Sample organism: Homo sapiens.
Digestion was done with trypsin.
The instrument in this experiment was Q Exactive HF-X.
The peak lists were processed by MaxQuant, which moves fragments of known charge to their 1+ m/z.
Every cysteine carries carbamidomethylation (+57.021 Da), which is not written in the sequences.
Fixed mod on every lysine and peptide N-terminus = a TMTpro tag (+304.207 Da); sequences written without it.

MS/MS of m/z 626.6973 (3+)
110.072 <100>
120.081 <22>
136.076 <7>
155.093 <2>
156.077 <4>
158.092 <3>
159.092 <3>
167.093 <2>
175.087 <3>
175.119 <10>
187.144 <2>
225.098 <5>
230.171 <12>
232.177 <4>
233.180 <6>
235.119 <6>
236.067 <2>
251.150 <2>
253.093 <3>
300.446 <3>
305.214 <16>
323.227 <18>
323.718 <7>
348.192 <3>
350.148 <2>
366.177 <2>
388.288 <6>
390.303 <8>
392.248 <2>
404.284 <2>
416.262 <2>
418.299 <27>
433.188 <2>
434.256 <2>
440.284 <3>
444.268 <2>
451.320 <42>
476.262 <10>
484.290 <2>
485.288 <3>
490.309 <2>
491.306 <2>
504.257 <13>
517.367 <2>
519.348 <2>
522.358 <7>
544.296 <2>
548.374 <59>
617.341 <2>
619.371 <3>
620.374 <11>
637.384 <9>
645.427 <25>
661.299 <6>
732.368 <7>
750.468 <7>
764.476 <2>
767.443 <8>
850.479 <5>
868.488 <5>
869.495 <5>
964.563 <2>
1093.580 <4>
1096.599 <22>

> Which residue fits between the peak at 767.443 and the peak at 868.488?
Taking the difference yields 101.045, in agreement with threonine (T), residue mass 101.048.

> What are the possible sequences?
LW(ox)FTLDHPPK
Confidence: fairly high, 90%

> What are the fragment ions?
[(451.320, "y1 +K"), (548.374, "y2 +P"), (645.427, "y3 +P"), (418.299, "b1 +L"), (620.374, "b2 +W(ox)"), (767.443, "b3 +F"), (868.488, "b4 +T"), (1096.599, "b6 +LD"), (764.476, "y4-H2O"), (850.479, "b4-H2O"), (390.303, "a1"), (225.098, "internal DH-CO"), (235.119, "internal HP"), (253.093, "internal DH"), (350.148, "internal W(ox)F"), (366.177, "internal LDH"), (110.072, "immonium H"), (120.081, "immonium F"), (159.092, "immonium W"), (305.214, "intact tag"), (869.495, "b4 iso1")]

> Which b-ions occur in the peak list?
b1, b2, b3, b4 and b6.

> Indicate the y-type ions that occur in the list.
y1, y2 and y3.